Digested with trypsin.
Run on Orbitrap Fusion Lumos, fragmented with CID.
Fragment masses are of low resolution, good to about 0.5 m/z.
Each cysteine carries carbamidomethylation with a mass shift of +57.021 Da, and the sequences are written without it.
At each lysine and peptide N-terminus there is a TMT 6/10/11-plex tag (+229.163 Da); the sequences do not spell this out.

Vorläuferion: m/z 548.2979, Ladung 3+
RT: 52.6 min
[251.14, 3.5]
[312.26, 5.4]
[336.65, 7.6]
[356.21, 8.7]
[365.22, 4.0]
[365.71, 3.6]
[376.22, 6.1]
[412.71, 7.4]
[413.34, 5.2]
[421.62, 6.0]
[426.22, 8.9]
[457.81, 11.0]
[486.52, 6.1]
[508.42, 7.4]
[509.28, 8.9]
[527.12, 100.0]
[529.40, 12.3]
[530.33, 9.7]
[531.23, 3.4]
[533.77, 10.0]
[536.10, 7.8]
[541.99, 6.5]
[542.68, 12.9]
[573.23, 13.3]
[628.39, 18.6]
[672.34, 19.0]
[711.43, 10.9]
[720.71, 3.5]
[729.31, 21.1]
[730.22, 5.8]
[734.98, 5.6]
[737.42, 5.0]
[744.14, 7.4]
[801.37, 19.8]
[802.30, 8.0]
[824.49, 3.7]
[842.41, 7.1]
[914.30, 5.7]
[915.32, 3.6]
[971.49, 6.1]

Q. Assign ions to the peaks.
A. 312.26: y2, 336.65: y5^2, 426.22: y3, 457.81: y7^2, 486.52: b7^2, 508.42: y8^2, 527.12: b8-18^2, 529.40: b3, 542.68: p-18^3, 573.23: y4, 628.39: b4, 672.34: y5, 711.43: b5-18, 729.31: b5, 730.22: b5 M+1, 734.98: b11^2, 801.37: y6, 802.30: y6 M+1, 824.49: b6-18, 842.41: b6, 971.49: b7

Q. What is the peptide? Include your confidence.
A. DAIVTLEVM[+15.9949]NHR - 99%

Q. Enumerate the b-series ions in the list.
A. b3, b4, b5, b6, b7 and b11.